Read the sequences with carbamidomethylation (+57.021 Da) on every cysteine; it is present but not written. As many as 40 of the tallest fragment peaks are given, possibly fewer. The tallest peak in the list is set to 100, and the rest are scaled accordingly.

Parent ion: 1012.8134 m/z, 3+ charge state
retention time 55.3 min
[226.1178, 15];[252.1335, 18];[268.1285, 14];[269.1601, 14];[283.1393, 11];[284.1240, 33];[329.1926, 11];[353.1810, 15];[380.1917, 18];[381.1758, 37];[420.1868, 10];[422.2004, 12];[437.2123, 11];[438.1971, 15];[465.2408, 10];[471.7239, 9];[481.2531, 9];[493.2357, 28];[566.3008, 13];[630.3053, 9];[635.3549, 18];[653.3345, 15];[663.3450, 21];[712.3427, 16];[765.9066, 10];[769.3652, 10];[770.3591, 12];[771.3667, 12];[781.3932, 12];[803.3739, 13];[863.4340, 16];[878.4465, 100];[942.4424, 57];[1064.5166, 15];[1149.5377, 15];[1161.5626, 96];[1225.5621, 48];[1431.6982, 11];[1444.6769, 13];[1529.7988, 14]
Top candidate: GLP[Oxidation]GPPGAPGPQGFQGPPGEPGEPGASGPM[Oxidation]GPR
Match confidence: 0.10
Could also be: GLPGPP[Oxidation]GAPGPQGFQGPPGEPGEPGASGPM[Oxidation]GPR, 0.10; GLP[Oxidation]GPPGAPGPQGFQGPPGEPGEPGASGP[Oxidation]MGPR, 0.05; GLPGPP[Oxidation]GAPGPQGFQGPPGEPGEPGASGP[Oxidation]MGPR, 0.05; something else, 0.70
Fragment assignments for the leading candidate:
y(3): 329.1926
y(6): 630.3053
y(10): 942.4424
y(10) 2+: 471.7239
y(13): 1225.5621
y(17) 2+: 803.3739
b(8): 663.3450
b(16): 1431.6982
y(6)-CH4SO: 566.3008
y(7)-CH4SO: 653.3345
y(8)-H2O: 770.3591
y(9)-CH4SO: 781.3932
y(10)-CH4SO: 878.4465
y(12)-CH4SO: 1064.5166
y(13)-CH4SO: 1161.5626
y(16)-CH4SO: 1444.6769
y(17)-CH4SO 2+: 771.3667
a(8): 635.3549
int(PGA): 226.1178
int(GPP): 252.1335
int(P[Oxidation]GP): 268.1285
int(GPQ): 283.1393
int(PGE): 284.1240
int(PGPQ): 380.1917
int(PPGE): 381.1758
int(P[Oxidation]GPPG): 422.2004
int(PGPQG): 437.2123
int(PGEPG): 438.1971

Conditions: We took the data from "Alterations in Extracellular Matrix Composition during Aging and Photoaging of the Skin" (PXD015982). The origin of the sample is Homo sapiens. Sample conditions: material: skin, forearm (sun-exposed); extract: insoluble ECM fraction (CNBr digest). Proteolytic enzyme: trypsin. Precursors were fragmented using HCD; instrument: LTQ Orbitrap Velos.